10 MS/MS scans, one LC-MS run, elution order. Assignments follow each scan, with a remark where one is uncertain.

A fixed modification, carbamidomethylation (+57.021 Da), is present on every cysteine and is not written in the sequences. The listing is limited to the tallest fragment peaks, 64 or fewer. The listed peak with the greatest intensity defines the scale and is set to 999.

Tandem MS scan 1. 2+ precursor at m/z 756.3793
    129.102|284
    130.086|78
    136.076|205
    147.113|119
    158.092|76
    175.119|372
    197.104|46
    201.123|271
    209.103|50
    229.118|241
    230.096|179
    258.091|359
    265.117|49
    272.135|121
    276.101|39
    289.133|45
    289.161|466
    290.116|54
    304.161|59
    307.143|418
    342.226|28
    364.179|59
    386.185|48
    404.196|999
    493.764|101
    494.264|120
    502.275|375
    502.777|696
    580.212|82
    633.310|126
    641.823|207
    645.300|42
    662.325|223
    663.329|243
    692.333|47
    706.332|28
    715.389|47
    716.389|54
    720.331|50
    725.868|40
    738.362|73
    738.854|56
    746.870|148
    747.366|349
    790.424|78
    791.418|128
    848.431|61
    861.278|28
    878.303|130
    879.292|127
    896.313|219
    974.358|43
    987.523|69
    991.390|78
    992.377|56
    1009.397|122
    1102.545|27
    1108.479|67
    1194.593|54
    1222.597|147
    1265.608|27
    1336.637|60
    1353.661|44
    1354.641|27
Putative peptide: VEYDGRKPFENR at M+2 - almost certain
Ion assignments: 502.777 y8++ 13C | 289.161 y2 | 502.275 y8++ | 175.119 y1 | 201.123 a2 | 663.329 y5 13C | 229.118 b2 | 662.325 y5 | 136.076 Y immonium | 272.135 y2-NH3 | 494.264 y8-NH3++ 13C | 493.764 y8-NH3++ | 790.424 y6 | 158.092 y1-NH3 | 848.431 b7 | 720.331 b6 | 692.333 a6 | 645.300 y5-NH3 | 342.226 internal GRK

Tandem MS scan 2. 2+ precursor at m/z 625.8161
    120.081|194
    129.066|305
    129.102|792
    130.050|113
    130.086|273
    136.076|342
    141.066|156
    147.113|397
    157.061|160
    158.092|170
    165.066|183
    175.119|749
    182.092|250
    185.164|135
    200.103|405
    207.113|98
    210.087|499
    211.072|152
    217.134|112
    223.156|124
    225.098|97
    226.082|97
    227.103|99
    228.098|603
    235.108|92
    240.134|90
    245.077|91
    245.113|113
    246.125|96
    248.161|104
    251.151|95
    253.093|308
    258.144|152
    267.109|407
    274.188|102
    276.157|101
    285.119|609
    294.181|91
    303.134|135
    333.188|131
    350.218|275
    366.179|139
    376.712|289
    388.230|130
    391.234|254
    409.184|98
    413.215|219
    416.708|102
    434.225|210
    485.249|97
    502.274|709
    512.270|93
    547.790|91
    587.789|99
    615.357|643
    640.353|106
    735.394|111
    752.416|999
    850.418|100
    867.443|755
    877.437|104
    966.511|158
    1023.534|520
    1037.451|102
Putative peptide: (ac)-NAGVDHINNVR - highly likely
Ion assignments: 752.416 y6 | 867.443 y7 | 175.119 y1 | 502.274 y4 | 615.357 y5 | 285.119 b3 | 228.098 b2 | 1023.534 y9 | 210.087 b2-H2O | 267.109 b3-H2O | 200.103 a2 | 253.093 internal DH | 129.066 a1 | 376.712 y6++ | 434.225 y7++ | 158.092 y1-NH3 | 157.061 b1 | 966.511 y8 | 211.072 b2-NH3 | 366.179 b4-H2O | 388.230 y3 | 223.156 internal HI-CO | 735.394 y6-NH3 | 274.188 y2 | 850.418 y7-NH3 | 409.184 internal GVDH | 485.249 y4-NH3 | 225.098 internal DH-CO | 251.151 internal HI | 512.270 y9++ | 547.790 y10++

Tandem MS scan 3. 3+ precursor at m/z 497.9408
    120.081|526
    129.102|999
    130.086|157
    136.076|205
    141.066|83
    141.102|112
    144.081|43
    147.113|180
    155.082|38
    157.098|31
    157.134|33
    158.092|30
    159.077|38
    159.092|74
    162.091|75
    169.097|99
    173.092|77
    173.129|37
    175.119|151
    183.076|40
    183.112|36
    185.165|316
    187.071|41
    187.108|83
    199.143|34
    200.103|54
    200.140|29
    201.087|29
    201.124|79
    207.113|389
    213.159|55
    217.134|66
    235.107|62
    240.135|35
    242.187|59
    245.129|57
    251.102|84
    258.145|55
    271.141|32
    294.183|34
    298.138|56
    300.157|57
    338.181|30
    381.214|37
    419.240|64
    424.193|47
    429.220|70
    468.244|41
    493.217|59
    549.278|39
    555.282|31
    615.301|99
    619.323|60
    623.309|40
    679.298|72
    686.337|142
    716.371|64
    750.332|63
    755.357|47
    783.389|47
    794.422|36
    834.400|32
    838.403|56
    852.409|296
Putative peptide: VIADLKPGE(me)SSSFK - highly likely
Ion assignments: 129.102 y1-H2O | 120.081 F immonium | 185.165 a2 | 852.409 y8 | 147.113 y1 | 130.086 y1-NH3 | 300.157 internal IAD | 298.138 internal PGE(me) | 213.159 b2 | 755.357 y7 | 468.244 y4 | 381.214 y3 | 294.183 y2 | 834.400 y8-H2O | 555.282 y5

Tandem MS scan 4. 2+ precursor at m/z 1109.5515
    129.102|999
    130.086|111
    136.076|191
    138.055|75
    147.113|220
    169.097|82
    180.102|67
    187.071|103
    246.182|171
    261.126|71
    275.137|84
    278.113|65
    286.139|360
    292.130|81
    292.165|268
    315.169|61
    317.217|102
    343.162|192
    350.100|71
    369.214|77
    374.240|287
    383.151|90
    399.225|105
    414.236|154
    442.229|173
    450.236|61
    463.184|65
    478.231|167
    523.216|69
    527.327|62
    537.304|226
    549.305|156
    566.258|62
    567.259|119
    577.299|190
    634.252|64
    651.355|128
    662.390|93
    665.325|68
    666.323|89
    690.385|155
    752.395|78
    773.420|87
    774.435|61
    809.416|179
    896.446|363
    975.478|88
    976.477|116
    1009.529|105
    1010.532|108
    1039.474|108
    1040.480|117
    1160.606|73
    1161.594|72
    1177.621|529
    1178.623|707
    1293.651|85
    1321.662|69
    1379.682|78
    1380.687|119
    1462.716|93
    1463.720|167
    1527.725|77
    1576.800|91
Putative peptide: YKGEVIM(ox)SDPAISGTNYGAVK at M+2 - almost certain
Ion assignments: 129.102 y1-H2O | 1178.623 y12 13C | 1177.621 y12 | 896.446 y9 | 286.139 internal GEV | 374.240 y4 | 292.165 b2 | 537.304 y5 | 147.113 y1 | 136.076 Y immonium | 577.299 b5 | 809.416 y8 | 246.182 y2 | 1463.720 y15-CH4SO 13C | 478.231 b4 | 549.305 a5 | 690.385 b6 | 414.236 internal KGEV | 1380.687 y14 13C | 1040.480 b9 13C | 976.477 b9-CH4SO 13C | 130.086 y1-NH3 | 1039.474 b9 | 1010.532 y10 13C | 1009.529 y10 | 399.225 internal GEVI | 317.217 y3 | 1462.716 y15-CH4SO | 662.390 a6 | 975.478 b9-CH4SO | 773.420 b7-CH4SO | 275.137 b2-NH3 | 292.130 internal YGA | 752.395 y7 | 1379.682 y14 | 369.214 internal PAIS | 1160.606 y12-NH3 | 350.100 internal M(ox)SD | 463.184 internal IM(ox)SD | 450.236 a4 | 315.169 internal KGE

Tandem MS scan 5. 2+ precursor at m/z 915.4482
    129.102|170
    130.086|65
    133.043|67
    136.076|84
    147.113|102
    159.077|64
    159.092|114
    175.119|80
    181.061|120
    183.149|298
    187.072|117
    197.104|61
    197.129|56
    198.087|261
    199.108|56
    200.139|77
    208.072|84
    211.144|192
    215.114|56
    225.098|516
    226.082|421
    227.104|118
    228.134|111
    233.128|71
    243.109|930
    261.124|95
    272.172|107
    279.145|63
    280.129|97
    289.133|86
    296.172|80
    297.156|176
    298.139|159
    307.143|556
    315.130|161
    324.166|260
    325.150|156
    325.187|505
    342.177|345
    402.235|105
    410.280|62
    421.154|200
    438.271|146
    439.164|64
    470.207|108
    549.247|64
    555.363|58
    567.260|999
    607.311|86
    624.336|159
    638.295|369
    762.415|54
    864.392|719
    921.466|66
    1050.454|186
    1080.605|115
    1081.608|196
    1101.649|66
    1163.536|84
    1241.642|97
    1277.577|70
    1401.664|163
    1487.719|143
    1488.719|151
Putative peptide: QNVPLNLGEPEAPYCK at M+1 - almost certain
Ion assignments: 567.260 y4 | 243.109 b2 | 864.392 y7 | 307.143 y2 | 225.098 b2-H2O | 325.187 internal PLN | 226.082 b2-NH3 | 638.295 y5 | 342.177 b3 | 183.149 internal PL-CO | 324.166 b3-H2O | 421.154 internal PYC | 211.144 internal PL | 1050.454 y9 | 129.102 y1-H2O | 624.336 internal PLNLGE | 298.139 internal PEA | 325.150 b3-NH3 | 1488.719 y13 13C | 438.271 internal PLNL | 1487.719 y13 | 227.104 internal EP | 187.072 internal GE | 228.134 internal LN | 470.207 y3 | 147.113 y1 | 280.129 internal PEA-H2O | 261.124 internal PY | 289.133 y2-H2O | 1163.536 y10 | 136.076 Y immonium | 200.139 internal LN-CO | 233.128 internal PY-CO | 1277.577 y11 | 133.043 C(cam) immonium | 130.086 y1-NH3 | 549.247 y4-H2O | 159.077 internal GE-CO | 215.114 a2 | 199.108 internal EP-CO | 197.129 internal VP | 762.415 b7-NH3

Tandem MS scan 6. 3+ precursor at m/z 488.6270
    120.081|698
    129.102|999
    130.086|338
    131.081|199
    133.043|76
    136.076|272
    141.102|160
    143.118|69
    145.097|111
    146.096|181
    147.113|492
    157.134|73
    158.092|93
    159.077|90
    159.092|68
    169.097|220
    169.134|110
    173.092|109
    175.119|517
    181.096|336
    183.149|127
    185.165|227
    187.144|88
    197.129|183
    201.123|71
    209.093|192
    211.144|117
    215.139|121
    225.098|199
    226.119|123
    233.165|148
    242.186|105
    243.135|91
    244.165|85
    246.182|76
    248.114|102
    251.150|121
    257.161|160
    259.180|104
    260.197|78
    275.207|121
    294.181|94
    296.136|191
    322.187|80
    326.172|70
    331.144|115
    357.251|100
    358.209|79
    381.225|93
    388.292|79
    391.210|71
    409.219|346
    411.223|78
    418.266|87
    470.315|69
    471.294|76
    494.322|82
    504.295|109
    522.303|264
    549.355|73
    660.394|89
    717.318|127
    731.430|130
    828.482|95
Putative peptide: HSAILIPAIETAVK at M+1 - highly likely
Ion assignments: 129.102 y1-H2O | 147.113 y1 | 409.219 b4 | 130.086 y1-NH3 | 522.303 b5 | 225.098 b2 | 296.136 b3 | 731.430 y7 | 504.295 b5-H2O | 828.482 y8 | 381.225 a4 | 660.394 y6 | 418.266 y4 | 322.187 y6-NH3++ | 411.223 internal PAIE | 246.182 y2 | 201.123 y4-NH3++ | 391.210 b4-H2O

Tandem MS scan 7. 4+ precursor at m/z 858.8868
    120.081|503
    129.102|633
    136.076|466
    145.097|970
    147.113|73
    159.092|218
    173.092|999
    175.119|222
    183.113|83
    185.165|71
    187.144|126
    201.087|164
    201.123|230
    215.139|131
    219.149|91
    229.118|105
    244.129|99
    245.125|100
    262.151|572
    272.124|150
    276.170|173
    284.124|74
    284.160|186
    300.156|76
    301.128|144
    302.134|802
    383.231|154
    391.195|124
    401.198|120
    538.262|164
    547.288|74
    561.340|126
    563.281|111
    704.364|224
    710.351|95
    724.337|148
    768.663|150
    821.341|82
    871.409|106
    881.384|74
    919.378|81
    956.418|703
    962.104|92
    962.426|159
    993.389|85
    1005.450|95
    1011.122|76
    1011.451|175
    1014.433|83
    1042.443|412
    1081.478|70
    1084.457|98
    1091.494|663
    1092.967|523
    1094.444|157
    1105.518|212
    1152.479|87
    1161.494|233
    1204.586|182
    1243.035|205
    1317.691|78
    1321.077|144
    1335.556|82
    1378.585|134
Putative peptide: TAEVFKDGVYHTGDAAYRDEDGYFWFESR at M+1 - almost certain
Ion assignments: 173.092 b2 | 145.097 a2 | 302.134 b3 | 956.418 y15++ | 1091.494 y8 | 262.151 y2 | 1092.967 y18++ | 120.081 F immonium | 136.076 Y immonium | 1042.443 y17++ | 1161.494 y19++ | 201.123 internal EV-CO | 175.119 y1 | 159.092 W immonium | 1243.035 y20++ | 1011.451 y25+++ 13C | 276.170 internal FK | 538.262 y4 | 201.087 internal AE | 272.124 internal DGV | 724.337 y5 | 301.128 internal YH | 1321.077 y22++ | 1378.585 y23++ | 391.195 y3 | 871.409 y6 | 229.118 internal EV | 245.125 y2-NH3 | 244.129 internal KD | 1084.457 y18-NH3++ | 1335.556 y10 | 300.156 internal AEV | 1011.122 y25+++ | 284.124 b3-H2O

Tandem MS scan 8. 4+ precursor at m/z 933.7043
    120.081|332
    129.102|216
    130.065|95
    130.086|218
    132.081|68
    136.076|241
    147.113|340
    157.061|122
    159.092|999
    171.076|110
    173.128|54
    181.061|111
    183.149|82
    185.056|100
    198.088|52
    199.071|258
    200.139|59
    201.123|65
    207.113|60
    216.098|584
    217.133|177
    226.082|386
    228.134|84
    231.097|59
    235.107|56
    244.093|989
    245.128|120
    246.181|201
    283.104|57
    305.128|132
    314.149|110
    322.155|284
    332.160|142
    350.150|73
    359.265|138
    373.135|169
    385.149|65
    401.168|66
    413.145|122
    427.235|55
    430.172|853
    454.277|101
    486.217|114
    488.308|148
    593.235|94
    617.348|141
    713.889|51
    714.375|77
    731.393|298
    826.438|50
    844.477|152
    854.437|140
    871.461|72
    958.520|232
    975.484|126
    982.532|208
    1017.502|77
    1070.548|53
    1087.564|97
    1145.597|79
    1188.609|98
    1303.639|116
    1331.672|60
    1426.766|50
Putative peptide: NEWYPLSRPSSEKPFSLSSSFDTENLNEELVK at M+2 - highly likely
Ion assignments: 159.092 W immonium | 244.093 b2 | 430.172 b3 | 216.098 a2 | 226.082 b2-H2O | 147.113 y1 | 120.081 F immonium | 731.393 y6 | 322.155 internal WY-CO | 136.076 Y immonium | 958.520 y8 | 130.086 y1-NH3 | 129.102 y1-H2O | 246.181 y2 | 217.133 internal PF-CO | 373.135 internal NEE | 844.477 y7 | 488.308 y4 | 332.160 internal PFS | 617.348 y5 | 359.265 y3 | 413.145 b3-NH3 | 245.128 internal PF | 1303.639 y11 | 486.217 internal LNEE | 314.149 internal PFS-H2O | 454.277 internal PLSR | 1188.609 y10 | 1087.564 y9 | 593.235 b4 | 228.134 internal NL | 350.150 internal WY | 401.168 internal PSSE | 201.123 internal LS | 207.113 internal FS-CO | 231.097 internal TE | 200.139 internal NL-CO | 235.107 internal FS | 173.128 internal LS-CO

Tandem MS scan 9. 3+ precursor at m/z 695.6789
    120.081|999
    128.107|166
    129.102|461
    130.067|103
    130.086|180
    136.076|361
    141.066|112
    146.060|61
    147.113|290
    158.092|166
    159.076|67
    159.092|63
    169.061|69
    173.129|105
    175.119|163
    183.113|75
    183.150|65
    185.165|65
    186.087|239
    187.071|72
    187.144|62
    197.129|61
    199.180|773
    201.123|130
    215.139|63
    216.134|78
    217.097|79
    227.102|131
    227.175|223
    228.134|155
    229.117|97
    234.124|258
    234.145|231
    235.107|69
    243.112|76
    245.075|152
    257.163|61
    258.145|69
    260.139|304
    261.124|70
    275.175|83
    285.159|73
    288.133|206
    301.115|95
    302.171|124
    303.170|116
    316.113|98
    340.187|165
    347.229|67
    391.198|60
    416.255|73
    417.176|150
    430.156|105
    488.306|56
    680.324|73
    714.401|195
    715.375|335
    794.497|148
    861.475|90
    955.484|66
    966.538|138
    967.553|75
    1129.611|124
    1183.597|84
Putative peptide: ILNADEM(ox)VDLFKDW(diox)ISK - about even
Ion assignments: 120.081 F immonium | 199.180 a2 | 129.102 y1-H2O | 147.113 y1 | 234.145 y2 | 227.175 b2 | 130.086 y1-NH3 | 430.156 internal NADE | 316.113 internal ADE | 301.115 internal NAD | 1183.597 y9 | 216.134 y2-H2O | 680.324 y5 | 347.229 y3 | 955.484 y7 | 159.092 W immonium | 391.198 internal FKD

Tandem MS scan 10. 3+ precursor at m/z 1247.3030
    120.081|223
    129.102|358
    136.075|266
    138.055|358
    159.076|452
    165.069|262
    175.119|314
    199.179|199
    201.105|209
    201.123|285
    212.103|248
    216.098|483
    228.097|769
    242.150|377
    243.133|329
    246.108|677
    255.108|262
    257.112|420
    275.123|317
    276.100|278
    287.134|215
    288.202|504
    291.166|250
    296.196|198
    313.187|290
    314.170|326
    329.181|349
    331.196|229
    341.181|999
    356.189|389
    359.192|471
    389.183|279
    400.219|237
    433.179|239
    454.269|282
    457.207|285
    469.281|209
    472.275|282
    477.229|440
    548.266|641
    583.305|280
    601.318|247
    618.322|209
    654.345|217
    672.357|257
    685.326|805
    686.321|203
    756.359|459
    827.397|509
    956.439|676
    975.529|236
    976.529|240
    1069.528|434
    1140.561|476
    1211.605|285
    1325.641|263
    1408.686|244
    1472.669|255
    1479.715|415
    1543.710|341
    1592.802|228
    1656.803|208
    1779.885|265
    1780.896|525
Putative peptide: SASLLEASQIIQNIASQTNLLAM(ox)NAAIEAAHAGESGK at M+1 - more likely than not; else SASLLEASQIIQN(deam)IASQTNLLAM(ox)NAAIEAAHAGESGK - less likely; else SASLLEASQIIQNIASQTN(deam)LLAM(ox)NAAIEAAHAGESGK - less likely
Either deamidation, or the instrument picked a heavier isotope.
Ion assignments (first sequence): 341.181 b4-H2O | 685.326 y7 | 228.097 b3-H2O | 246.108 b3 | 956.439 y10 | 548.266 y6 | 827.397 y9 | 216.098 internal SQ | 1140.561 y12 | 359.192 b4 | 756.359 y8 | 159.076 b2 | 477.229 y5 | 1069.528 y11 | 1479.715 y16-CH4SO | 356.189 internal IQN | 242.150 internal QI | 129.102 y1-H2O | 329.181 internal SQI | 1543.710 y16 | 243.133 internal LE | 314.170 internal LEA | 201.123 internal SL | 1211.605 y13 | 454.269 b5-H2O | 472.275 b5 | 583.305 b6-H2O | 1325.641 y14 | 672.357 b7 | 1472.669 y15 | 291.166 y3 | 601.318 b6 | 1408.686 y15-CH4SO | 400.219 internal ASQI | 331.196 a4 | 1592.802 y17-CH4SO | 654.345 b7-H2O | 287.134 internal ASQ | 1656.803 y17

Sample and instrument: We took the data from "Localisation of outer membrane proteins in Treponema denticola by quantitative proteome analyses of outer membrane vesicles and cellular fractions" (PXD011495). The sample was sourced from Treponema denticola ATCC 35405. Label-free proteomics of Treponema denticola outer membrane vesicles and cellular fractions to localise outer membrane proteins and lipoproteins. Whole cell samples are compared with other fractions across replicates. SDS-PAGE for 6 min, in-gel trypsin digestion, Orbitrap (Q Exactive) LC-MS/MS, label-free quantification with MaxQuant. Experimental condition: strain: ATCC 35405. Cleavage enzyme: trypsin. The instrument used was Q Exactive.